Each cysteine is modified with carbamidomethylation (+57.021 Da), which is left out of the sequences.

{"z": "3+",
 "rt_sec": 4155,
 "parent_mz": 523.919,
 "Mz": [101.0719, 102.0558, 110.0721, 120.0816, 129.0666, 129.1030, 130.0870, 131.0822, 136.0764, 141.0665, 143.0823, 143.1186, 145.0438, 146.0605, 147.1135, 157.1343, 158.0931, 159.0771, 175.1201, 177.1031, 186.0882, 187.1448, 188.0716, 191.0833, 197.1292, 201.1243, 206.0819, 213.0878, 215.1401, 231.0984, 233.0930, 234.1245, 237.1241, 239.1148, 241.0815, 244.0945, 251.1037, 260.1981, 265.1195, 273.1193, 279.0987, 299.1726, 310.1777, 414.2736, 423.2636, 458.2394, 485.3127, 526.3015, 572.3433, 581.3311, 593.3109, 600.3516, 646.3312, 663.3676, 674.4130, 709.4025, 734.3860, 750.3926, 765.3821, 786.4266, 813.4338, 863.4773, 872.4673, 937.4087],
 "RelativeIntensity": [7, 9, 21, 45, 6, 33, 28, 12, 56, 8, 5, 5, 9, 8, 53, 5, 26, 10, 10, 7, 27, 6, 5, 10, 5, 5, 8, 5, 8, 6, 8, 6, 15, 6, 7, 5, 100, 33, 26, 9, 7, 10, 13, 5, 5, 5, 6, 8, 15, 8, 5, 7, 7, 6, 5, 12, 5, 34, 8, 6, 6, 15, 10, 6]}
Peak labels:
m/z 101.07: AG-CO internal
m/z 110.07: H immonium
m/z 120.08: F immonium
m/z 129.07: AG internal
m/z 129.10: y1-H2O
m/z 130.09: y1-NH3
m/z 131.08: SA-CO internal
m/z 136.08: Y immonium
m/z 141.07: SA-H2O internal
m/z 147.11: y1
m/z 158.09: AN-CO internal
m/z 159.08: SA internal
m/z 186.09: AN internal
m/z 251.10: a2
m/z 260.20: y2
m/z 273.12: SAN internal
m/z 279.10: b2
m/z 414.27: y4
m/z 485.31: y5
m/z 572.34: y6
m/z 646.33: y12++
m/z 709.40: y7
m/z 872.47: y8
Possible peptides:
  DYSANFYHSAGPLK (confidence 0.99)
PTMs: none
Chemical formula: C72H100N18O22
Share of listed intensity explained: 61%
Cleavages seen: 8 of 13
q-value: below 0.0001
From protein: NADH dehydrogenase [ubiquinone] iron-sulfur protein 4, mitochondrial (CAALFM_C101010WA, A0A1D8PCD3)
Position in protein: 138-151
Measured neutral mass: 1568.735 Da
Residues the ladder does not order: D1-Y2, S3-F6, G11-P12

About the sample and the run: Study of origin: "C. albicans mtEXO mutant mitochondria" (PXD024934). Species sampled: Candida albicans. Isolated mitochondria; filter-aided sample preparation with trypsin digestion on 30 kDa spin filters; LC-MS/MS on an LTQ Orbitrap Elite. Experimental condition: material: isolated mitochondria; extract: FASP trypsin digest. The protease here was trypsin. Instrument: LTQ Orbitrap Elite; fragmentation: HCD.